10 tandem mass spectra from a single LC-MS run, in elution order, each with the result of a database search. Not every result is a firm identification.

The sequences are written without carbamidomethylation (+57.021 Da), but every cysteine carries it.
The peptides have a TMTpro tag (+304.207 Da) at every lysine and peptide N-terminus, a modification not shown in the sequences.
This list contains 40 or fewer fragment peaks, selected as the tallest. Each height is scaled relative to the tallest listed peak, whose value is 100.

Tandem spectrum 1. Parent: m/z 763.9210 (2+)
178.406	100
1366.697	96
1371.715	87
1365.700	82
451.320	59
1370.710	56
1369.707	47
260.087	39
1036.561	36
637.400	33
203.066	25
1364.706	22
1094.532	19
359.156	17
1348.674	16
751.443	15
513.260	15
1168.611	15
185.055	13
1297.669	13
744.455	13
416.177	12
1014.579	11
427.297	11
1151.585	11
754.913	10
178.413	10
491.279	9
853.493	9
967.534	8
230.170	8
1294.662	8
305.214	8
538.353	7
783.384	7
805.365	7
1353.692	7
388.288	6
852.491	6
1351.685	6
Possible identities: {"ADYEIASK with a sodium ion in place of a proton (+21.982 Da) (unlocalised)": "40%", "other": "60%"}
Peak assignments: 451.320 [y1]; 538.353 [y2]; 1036.561 [y6]; 1151.585 [y7]; 491.279 [b2]; 805.365 [b4]; 754.913 [prec-H2O 2+]; 305.214 [intact tag]

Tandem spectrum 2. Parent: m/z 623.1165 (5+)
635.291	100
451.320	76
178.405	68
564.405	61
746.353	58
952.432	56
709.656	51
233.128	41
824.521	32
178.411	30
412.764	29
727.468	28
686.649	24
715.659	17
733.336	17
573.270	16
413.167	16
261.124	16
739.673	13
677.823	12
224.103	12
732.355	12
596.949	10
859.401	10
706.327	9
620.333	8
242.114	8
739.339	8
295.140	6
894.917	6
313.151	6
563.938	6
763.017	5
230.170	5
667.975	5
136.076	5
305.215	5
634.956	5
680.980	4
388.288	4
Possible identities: {"YCRPESQEHPEADPGSAAPYLK picked at isotope +1": "99%"}
Molecular formula: C124[13C]14H210N32[15N]4O43S; Protein match: Signal transducer and activator of transcription 3 (STAT3, P40763); Residues: 686-707; Residues the ladder does not order: Y1-E8, P10-E11, P14-G15
Peak assignments: 451.320 [y1]; 564.405 [y2]; 727.468 [y3]; 824.521 [y4]; 412.764 [y4 2+]; 677.823 [b8 2+]; 746.353 [b9 2+]; 859.401 [b11 2+]; 573.270 [b11 3+]; 894.917 [b12 2+]; 596.949 [b12 3+]; 952.432 [b13 2+]; 635.291 [b13 3+]; 686.649 [b15 3+]; 715.659 [b16 3+]; 739.339 [b17 3+]; 763.017 [b18 3+]; 224.103 [internal-PGS-H2O]; 233.128 [internal-PY-CO]; 242.114 [internal-PGS]; 261.124 [internal-PY]; 313.151 [internal-PGSA]; 413.167 [internal-PEAD]; 136.076 [imm Y]; 305.215 [intact tag]; 739.673 [b17 3+ M+1]

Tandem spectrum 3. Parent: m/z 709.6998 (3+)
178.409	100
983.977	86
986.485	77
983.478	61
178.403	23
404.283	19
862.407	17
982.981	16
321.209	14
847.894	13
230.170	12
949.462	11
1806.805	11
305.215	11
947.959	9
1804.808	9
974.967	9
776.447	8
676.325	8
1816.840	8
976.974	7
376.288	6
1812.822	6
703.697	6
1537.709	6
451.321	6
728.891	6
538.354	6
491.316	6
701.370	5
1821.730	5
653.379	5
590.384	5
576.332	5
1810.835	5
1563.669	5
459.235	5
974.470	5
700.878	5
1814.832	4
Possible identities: {"VSVGEFSAEGEGNSK with a sodium ion in place of a proton (+21.982 Da); the site is not settled": "40%", "other": "60%"}
Peak assignments: 451.321 [y1]; 538.354 [y2]; 676.325 [y10 2+]; 1537.709 [y12]; 862.407 [y14 2+]; 404.283 [b1]; 491.316 [b2]; 590.384 [b3]; 776.447 [b5]; 376.288 [a1]; 703.697 [prec-H2O 3+]; 305.215 [intact tag]

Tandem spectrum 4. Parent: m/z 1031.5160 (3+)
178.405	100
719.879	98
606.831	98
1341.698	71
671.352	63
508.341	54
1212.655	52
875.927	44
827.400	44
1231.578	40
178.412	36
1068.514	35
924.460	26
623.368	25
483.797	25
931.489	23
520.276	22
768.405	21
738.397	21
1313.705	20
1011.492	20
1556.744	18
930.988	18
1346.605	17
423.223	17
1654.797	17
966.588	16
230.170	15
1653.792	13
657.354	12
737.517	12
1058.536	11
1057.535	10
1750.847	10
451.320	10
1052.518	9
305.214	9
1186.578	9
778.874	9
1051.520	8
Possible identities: {"KNDMDEPPPLDYGSGEDDGK picked at isotope +1": "99%"}
Molecular formula: C114[13C]21H210N26[15N]6O47S; Protein match: Chromodomain-helicase-DNA-binding protein 3 (CHD3, Q12873); Residues: 584-603; Residues the ladder does not order: N2-D3, M4-D5, P9-L10, G15-E16
Peak assignments: 451.320 [y1]; 508.341 [y2]; 623.368 [y3]; 738.397 [y4]; 924.460 [y6]; 1011.492 [y7]; 1068.514 [y8]; 1231.578 [y9]; 1346.605 [y10]; 1556.744 [y12]; 778.874 [y12 2+]; 1653.792 [y13]; 827.400 [y13 2+]; 1750.847 [y14]; 875.927 [y14 2+]; 737.517 [b1]; 966.588 [b3]; 483.797 [b3 2+]; 1212.655 [b5]; 606.831 [b5 2+]; 1341.698 [b6]; 671.352 [b6 2+]; 719.879 [b7 2+]; 768.405 [b8 2+]; 930.988 [b11 2+]; 1313.705 [a6]; 423.223 [internal-PPLD]; 520.276 [internal-PPPLD]; 305.214 [intact tag]; 931.489 [b11 2+ M+1]; 1654.797 [y13 M+1]

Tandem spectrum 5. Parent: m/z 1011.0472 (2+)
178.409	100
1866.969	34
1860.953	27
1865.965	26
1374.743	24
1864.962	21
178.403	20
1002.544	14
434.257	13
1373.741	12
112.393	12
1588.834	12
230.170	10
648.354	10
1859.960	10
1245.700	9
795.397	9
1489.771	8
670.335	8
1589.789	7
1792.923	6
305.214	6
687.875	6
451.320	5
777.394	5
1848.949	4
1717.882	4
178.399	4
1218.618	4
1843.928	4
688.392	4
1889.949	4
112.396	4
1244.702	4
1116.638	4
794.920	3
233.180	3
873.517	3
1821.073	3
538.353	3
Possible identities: none found

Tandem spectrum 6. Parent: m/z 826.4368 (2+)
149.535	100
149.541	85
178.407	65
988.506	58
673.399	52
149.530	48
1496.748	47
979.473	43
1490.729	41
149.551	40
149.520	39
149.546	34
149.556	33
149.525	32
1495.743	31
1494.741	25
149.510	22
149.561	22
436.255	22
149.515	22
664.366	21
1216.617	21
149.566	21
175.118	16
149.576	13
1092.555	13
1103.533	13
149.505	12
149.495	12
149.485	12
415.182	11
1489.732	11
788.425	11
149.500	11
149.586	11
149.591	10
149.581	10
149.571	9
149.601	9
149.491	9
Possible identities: {"MLDAEDIVNTAR": "99%"}
Molecular formula: C63[13C]7H119N17[15N]2O24S; Protein match: Alpha-actinin-4 (ACTN4, O43707); Residues: 240-251; Residues the ladder does not order: A4-E5, V8-A11
Peak assignments: 175.118 [y1]; 673.399 [y6]; 788.425 [y7]; 988.506 [y9]; 1103.533 [y10]; 1216.617 [y11]; 436.255 [b1]; 664.366 [b3]; 979.473 [b6]; 1092.555 [b7]

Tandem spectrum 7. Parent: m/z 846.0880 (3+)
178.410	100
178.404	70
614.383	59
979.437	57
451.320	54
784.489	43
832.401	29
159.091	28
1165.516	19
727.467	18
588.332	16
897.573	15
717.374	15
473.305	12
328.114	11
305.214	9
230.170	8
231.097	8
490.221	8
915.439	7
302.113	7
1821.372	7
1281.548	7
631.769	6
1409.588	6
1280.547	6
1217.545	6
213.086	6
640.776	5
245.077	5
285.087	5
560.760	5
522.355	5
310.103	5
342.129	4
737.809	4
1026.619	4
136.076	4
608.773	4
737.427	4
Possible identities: {"PADEDM[Oxidation]WDETELGLYK": "99%"}
Molecular formula: C100[13C]14H172N20[15N]4O38S; Protein match: E3 ubiquitin-protein ligase UHRF1 (UHRF1, Q96T88); Residues: 121-136; Residues the ladder does not order: P1-A2
Peak assignments: 451.320 [y1]; 614.383 [y2]; 727.467 [y3]; 784.489 [y4]; 897.573 [y5]; 1026.619 [y6]; 473.305 [b2]; 588.332 [b3]; 717.374 [b4]; 832.401 [b5]; 979.437 [b6]; 1165.516 [b7]; 1280.547 [b8]; 1409.588 [b9]; 915.439 [b6-CH4SO]; 213.086 [internal-ET-H2O]; 231.097 [internal-ET]; 245.077 [internal-DE]; 302.113 [internal-WD]; 136.076 [imm Y]; 159.091 [imm W]; 305.214 [intact tag]; 1281.548 [b8 M+1]

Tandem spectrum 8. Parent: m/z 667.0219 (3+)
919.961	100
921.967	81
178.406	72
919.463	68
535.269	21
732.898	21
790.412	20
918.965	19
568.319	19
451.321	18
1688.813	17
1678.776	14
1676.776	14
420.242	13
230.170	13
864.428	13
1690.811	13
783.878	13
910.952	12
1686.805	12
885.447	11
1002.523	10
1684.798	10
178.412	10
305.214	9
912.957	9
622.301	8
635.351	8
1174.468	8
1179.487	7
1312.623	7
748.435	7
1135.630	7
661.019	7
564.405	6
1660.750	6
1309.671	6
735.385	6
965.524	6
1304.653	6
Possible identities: {"DDSIEGIYDTLK, carrying a sodium ion in place of a proton (+21.982 Da) at an undetermined site": "90%"}
Protein match: Ribonucleoside-diphosphate reductase large subunit (RRM1, P23921); Residues: 225-236
Peak assignments: 451.321 [y1]; 564.405 [y2]; 965.524 [y5]; 1135.630 [y7]; 568.319 [y7 2+]; 732.898 [y10 2+]; 790.412 [y11 2+]; 420.242 [b1]; 535.269 [b2]; 622.301 [b3]; 735.385 [b4]; 864.428 [b5]; 661.019 [prec-H2O 3+]; 305.214 [intact tag]

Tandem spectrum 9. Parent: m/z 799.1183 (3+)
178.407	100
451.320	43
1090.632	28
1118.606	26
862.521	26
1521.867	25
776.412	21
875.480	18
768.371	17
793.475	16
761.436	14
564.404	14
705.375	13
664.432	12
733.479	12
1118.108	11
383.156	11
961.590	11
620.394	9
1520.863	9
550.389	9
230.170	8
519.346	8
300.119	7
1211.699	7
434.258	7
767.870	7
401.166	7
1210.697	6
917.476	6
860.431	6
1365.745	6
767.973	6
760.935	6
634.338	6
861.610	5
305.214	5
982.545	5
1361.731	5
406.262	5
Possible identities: {"EEAAAVPAAAPDDLALLK and a sodium ion in place of a proton (+21.982 Da), position not fixed by the fragments": "90%"}
Protein match: Protein LYRIC (MTDH, Q86UE4); Residues: 90-107
Peak assignments: 451.320 [y1]; 564.404 [y2]; 861.610 [y5]; 1210.697 [y8]; 1520.863 [y12]; 760.935 [y12 2+]; 434.258 [b1]; 634.338 [b3]; 705.375 [b4]; 776.412 [b5]; 875.480 [b6]; 406.262 [a1]; 305.214 [intact tag]; 1211.699 [y8 M+1]

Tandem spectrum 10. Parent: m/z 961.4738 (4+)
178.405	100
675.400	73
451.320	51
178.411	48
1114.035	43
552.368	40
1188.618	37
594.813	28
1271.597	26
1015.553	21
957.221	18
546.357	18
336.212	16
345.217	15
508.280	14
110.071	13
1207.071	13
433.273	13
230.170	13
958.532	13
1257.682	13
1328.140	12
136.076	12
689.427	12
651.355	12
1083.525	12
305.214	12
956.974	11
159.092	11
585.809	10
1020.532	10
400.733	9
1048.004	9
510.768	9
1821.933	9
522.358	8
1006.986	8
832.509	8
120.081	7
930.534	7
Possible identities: {"QLEPWGLEYQEANQVDWELPASDEHTK with a sodium ion in place of a proton (+21.982 Da); the site is not settled": "90%"}
Protein match: Protein prune homolog 2 (PRUNE2, Q8WUY3); Residues: 1171-1197
Peak assignments: 451.320 [y1]; 552.368 [y2]; 689.427 [y3]; 345.217 [y3 2+]; 1020.532 [y6]; 510.768 [y6 2+]; 1188.618 [y8]; 594.813 [y8 2+]; 651.355 [y9 2+]; 1048.004 [y15 2+]; 1083.525 [y16 2+]; 433.273 [b1]; 546.357 [b2]; 675.400 [b3]; 958.532 [b5]; 1015.553 [b6]; 1257.682 [b8]; 336.212 [y3-H2O 2+]; 400.733 [y4-H2O 2+]; 585.809 [y8-H2O 2+]; 930.534 [a5]; 956.974 [prec-H2O 4+]; 957.221 [prec-NH3 4+]; 110.071 [imm H]; 136.076 [imm Y]; 159.092 [imm W]; 305.214 [intact tag]

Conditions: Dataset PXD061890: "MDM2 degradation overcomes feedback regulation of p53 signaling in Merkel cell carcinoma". Sample origin: Homo sapiens. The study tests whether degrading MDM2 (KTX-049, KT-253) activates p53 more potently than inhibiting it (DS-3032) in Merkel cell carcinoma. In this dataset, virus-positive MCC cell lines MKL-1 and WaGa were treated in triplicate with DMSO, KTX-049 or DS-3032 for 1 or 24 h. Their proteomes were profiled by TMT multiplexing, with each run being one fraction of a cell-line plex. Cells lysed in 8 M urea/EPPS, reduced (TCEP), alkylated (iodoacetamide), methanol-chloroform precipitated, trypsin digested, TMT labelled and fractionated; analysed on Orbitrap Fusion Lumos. Enzyme: trypsin. The instrument in this experiment was Orbitrap Fusion Lumos; ions were fragmented by HCD.